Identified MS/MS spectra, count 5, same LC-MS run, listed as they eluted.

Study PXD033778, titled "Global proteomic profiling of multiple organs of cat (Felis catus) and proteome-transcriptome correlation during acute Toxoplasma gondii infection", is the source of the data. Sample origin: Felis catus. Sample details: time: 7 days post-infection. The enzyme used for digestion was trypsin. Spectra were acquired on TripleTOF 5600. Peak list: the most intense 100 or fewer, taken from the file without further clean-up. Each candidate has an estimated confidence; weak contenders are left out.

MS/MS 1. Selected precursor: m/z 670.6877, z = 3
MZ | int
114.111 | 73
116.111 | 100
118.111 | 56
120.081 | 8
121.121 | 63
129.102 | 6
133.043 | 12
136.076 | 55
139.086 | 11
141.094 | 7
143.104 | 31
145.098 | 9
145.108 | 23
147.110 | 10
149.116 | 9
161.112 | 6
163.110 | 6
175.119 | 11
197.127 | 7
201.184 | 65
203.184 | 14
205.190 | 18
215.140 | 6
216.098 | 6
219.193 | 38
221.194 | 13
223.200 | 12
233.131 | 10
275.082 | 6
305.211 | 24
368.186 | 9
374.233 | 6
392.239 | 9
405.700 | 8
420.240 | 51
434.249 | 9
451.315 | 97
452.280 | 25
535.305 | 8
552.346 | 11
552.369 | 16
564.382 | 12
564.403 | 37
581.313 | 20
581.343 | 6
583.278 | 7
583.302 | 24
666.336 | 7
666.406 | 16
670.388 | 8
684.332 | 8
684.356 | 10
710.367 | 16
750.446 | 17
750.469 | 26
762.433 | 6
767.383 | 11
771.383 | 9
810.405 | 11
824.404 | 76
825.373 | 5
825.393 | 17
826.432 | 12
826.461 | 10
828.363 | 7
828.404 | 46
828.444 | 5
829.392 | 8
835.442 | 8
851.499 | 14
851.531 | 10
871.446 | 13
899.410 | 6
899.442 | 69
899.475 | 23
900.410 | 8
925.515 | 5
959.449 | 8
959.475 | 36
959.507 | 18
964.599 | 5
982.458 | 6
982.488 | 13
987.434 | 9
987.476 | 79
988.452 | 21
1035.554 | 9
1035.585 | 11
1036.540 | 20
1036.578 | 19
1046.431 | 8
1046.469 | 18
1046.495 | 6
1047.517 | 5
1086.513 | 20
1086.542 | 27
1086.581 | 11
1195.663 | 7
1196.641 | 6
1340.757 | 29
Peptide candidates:
  (itraq8)-DYTSGAM(ox)LTGELK(itraq8)	0.99
Precursor error: -9.3 ppm; Matched intensity: 41%; Bond coverage: 10 of 12; Precursor neutral mass: 2009.041 Da
Assigned peaks: reporter ion 114.111, reporter ion 116.111, reporter ion 118.111, reporter ion 121.121, imm(Y) 136.076, SGA internal 216.098, intact tag 305.211, b1 420.240, y1 451.315, y2 564.403, b2 583.302, b3-H2O 666.336, b3 684.356, y4 750.469, b4 771.383, b5 828.404, a6 871.446, b6 899.442, y6 964.599, b7 1046.469

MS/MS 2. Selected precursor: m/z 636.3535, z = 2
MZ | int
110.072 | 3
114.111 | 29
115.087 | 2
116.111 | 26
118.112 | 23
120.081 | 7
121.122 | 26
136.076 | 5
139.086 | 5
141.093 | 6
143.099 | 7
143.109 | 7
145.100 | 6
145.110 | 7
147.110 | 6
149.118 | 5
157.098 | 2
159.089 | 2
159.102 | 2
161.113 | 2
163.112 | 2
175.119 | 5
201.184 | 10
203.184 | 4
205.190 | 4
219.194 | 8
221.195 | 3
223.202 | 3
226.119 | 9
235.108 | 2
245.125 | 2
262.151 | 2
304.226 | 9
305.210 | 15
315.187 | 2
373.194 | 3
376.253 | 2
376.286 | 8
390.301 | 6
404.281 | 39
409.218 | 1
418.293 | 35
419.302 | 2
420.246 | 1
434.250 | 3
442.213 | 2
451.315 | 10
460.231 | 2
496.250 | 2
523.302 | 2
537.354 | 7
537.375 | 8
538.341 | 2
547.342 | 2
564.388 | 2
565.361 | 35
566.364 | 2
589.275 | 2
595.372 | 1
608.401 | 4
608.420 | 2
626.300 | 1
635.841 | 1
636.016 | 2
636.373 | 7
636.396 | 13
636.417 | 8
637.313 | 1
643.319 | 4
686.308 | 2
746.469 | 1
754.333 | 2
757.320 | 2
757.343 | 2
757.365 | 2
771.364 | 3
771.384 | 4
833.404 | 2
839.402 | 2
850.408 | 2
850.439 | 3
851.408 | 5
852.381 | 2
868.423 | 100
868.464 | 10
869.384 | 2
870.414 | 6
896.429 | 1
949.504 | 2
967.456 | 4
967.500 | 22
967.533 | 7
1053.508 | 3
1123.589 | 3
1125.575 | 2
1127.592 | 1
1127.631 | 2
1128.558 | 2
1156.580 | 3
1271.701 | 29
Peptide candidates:
  (itraq8)-VPQFSFSR	0.99
Precursor error: -4.1 ppm; Matched intensity: 45%; Bond coverage: 7 of 7; Precursor neutral mass: 1270.692 Da
Assigned peaks: reporter ion 114.111, reporter ion 116.111, reporter ion 118.112, reporter ion 121.122, y1 175.119, y2-NH3 245.125, y2 262.151, intact tag 305.210, a1 376.286, b1 404.281, y3 409.218, y4 496.250, y5 643.319, y6 771.384, y7-NH3 851.408, y7 868.423, prec 1271.701

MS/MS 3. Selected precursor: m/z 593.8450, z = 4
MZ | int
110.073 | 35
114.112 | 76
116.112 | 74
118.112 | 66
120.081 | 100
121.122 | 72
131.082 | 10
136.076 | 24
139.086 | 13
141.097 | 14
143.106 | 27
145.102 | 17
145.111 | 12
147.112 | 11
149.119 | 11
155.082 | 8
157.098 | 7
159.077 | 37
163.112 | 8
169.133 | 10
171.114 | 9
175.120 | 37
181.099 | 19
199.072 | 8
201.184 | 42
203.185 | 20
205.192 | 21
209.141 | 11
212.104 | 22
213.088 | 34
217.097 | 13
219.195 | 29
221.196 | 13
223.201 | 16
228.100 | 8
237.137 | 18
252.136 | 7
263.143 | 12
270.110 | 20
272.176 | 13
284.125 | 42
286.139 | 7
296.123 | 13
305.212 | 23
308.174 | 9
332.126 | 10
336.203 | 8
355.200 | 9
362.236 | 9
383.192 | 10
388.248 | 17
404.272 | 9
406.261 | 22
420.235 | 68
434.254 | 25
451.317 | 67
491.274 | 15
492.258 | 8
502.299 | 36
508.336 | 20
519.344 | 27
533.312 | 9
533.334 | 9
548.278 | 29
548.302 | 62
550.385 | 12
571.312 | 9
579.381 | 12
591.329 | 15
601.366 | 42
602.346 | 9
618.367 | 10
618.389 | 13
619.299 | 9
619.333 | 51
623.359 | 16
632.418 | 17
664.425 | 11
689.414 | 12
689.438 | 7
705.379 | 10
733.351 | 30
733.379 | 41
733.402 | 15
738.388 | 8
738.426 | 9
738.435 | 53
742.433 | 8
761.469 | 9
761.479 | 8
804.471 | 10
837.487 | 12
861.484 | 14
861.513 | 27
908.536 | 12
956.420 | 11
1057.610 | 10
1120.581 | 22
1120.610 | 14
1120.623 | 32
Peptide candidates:
  (itraq8)-TLLGDGPVVADPTAPNVK(itraq8)	0.90
Precursor error: -2.7 ppm; Matched intensity: 24%; Bond coverage: 11 of 17; Precursor neutral mass: 2371.351 Da
Assigned peaks: reporter ion 114.112, reporter ion 116.112, reporter ion 118.112, reporter ion 121.122, intact tag 305.212, b1 406.261, y1 451.317, b2 519.344, y2 550.385, b3 632.418, y3 664.425, b4 689.438, y4 761.479, b5 804.471, b6 861.484, b8 1057.610

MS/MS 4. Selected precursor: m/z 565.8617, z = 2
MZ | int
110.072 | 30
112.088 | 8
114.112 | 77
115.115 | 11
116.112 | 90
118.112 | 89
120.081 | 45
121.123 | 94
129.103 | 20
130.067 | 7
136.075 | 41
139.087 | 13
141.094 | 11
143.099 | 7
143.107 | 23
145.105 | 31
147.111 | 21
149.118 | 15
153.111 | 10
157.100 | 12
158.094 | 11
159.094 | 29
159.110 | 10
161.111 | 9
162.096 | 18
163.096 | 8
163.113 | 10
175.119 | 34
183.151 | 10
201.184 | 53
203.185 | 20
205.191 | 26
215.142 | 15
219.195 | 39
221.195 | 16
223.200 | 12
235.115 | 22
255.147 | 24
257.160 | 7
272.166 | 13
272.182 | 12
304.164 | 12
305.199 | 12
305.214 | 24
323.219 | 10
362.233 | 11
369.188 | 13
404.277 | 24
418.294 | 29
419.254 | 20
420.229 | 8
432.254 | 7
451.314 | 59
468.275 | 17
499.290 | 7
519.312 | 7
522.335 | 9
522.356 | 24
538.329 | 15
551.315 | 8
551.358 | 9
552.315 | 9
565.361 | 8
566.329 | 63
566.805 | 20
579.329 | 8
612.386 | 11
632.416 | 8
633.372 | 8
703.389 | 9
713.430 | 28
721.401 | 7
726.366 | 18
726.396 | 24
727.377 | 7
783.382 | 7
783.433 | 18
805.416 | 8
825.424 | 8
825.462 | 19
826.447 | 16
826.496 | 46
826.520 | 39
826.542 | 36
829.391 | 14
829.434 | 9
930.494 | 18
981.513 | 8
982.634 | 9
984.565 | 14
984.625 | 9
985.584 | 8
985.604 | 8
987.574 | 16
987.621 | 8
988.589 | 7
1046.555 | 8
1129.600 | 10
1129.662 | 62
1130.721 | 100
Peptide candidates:
  (itraq8)-LTLLNPR	0.90
Precursor error: -3.3 ppm; Matched intensity: 32%; Bond coverage: 5 of 6; Precursor neutral mass: 1129.709 Da
Assigned peaks: imm(R-NH3) 112.088, reporter ion 114.112, reporter ion 115.115, reporter ion 116.112, reporter ion 118.112, reporter ion 121.123, y1-NH3 158.094, y1 175.119, y2-NH3 255.147, y2 272.166, intact tag 305.214, y3-NH3 369.188, b1 418.294, y4 499.290, y5 612.386, b3 632.416, y6 713.430, prec 1130.721

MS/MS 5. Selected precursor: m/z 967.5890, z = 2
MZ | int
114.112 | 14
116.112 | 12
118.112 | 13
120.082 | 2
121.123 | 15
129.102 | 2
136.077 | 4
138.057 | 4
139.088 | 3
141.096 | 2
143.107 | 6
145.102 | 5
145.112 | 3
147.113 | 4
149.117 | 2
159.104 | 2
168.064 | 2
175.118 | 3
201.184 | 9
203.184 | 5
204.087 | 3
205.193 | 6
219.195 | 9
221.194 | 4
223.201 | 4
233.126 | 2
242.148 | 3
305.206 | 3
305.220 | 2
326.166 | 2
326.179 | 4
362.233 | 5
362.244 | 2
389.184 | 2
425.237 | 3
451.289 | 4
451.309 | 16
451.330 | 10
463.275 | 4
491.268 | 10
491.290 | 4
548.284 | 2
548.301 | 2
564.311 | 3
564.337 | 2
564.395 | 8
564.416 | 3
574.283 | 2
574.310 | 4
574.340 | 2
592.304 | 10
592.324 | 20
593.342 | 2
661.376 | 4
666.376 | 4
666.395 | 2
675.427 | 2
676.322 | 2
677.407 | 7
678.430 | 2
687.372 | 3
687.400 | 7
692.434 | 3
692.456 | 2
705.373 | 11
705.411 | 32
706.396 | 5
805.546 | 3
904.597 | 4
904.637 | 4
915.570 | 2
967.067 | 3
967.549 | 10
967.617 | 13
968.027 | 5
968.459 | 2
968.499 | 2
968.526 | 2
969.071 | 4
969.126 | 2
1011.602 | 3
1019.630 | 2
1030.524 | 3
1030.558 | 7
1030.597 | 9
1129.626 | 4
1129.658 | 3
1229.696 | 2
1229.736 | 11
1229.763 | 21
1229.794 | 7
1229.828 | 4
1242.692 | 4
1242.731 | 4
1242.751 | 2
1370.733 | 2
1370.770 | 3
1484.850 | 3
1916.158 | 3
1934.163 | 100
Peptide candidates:
  (itraq8)-GETIPLDVLQIK(itraq8)	0.99
Precursor error: -3.9 ppm; Matched intensity: 52%; Bond coverage: 10 of 11; Precursor neutral mass: 1933.163 Da
Assigned peaks: reporter ion 114.112, reporter ion 116.112, reporter ion 118.112, PLD internal 326.166, b1 362.233, PLDV internal 425.237, y1 451.309, a2 463.275, b2 491.268, a3 564.337, y2 564.395, b3-H2O 574.310, b3 592.324, PLDVLQ internal 666.376, y3-NH3 675.427, a4 677.407, b4-H2O 687.400, y3 692.456, b4 705.411, y4 805.546, y5 904.597, y6 1019.630, b7 1030.558, b8 1129.626, y8 1229.763, b9 1242.731, b10 1370.770, prec 1934.163